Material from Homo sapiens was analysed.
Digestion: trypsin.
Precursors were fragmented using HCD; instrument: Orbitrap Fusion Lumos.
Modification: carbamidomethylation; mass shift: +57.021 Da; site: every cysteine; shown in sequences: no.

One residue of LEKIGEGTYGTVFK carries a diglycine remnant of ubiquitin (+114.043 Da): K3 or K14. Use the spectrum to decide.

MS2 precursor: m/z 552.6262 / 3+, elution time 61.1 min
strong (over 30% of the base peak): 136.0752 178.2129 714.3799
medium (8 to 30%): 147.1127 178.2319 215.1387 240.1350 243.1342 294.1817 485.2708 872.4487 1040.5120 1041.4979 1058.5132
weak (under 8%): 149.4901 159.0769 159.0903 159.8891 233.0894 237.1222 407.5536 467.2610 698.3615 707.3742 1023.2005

y2 at 294.1817, y6 at 714.3799 and y8 at 872.4487: consistent with K3, not with K14. So it is K3: LEK(+114.04)IGEGTYGTVFK.

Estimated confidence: almost certain, 99%
Peak labels:
m/z 136.0752: imm(Y)
m/z 147.1127: y1
m/z 159.0769: internal GT
m/z 215.1387: a2
m/z 243.1342: b2
m/z 294.1817: y2
m/z 467.2610: b3-H2O
m/z 485.2708: b3
m/z 698.3615: y12-H2O++
m/z 707.3742: y12++
m/z 714.3799: y6
m/z 872.4487: y8
m/z 1040.5120: y10-H2O
m/z 1041.4979: y10-NH3
m/z 1058.5132: y10